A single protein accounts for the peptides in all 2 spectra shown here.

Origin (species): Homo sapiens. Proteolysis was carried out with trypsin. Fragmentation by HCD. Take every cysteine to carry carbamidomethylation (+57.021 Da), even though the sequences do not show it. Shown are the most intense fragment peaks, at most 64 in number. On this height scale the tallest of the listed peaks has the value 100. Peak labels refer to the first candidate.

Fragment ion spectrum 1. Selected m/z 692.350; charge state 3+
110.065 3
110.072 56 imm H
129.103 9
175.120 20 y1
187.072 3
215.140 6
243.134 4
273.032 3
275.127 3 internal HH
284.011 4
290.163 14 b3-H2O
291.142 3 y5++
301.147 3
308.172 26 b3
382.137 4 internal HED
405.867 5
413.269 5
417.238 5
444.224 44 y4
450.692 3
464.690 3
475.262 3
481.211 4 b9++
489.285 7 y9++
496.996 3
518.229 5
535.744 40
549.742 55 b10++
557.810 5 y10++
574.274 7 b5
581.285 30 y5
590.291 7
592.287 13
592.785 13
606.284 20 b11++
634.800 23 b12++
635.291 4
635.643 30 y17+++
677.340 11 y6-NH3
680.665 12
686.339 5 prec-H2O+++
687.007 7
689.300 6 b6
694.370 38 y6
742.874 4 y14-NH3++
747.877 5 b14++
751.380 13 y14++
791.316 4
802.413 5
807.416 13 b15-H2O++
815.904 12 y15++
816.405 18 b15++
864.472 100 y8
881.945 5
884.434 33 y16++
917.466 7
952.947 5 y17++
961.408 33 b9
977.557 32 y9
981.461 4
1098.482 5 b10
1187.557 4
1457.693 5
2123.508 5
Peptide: GLHHEDGSQHIGLLHPGDR
Confidence: 99%

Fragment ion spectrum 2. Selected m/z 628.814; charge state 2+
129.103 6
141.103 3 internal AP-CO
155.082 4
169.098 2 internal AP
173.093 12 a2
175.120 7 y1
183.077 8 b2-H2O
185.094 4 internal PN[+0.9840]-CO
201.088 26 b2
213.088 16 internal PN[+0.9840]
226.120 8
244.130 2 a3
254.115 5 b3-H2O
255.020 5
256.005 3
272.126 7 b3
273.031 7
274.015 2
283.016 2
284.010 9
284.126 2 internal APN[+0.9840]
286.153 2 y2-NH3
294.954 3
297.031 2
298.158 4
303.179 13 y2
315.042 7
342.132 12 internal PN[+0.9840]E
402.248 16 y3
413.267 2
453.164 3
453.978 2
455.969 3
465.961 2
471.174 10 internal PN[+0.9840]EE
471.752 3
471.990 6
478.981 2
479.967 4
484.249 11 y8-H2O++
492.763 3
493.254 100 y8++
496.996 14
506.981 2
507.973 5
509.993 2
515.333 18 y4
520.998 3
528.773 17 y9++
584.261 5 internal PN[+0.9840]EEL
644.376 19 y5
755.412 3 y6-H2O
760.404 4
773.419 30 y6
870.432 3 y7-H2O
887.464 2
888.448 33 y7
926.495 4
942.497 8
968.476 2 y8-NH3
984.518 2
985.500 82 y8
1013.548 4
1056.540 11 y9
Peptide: EAAPN[+0.9840]EELVQR
Confidence: 99%

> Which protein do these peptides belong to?
tRNA-splicing endonuclease subunit Sen2 (TSEN2, Q8NCE0).

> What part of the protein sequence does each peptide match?
GLHHEDGSQHIGLLHPGDR (233-251), EAAPNEELVQR (271-281).

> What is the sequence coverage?
30 of 465 residues; coverage 6%.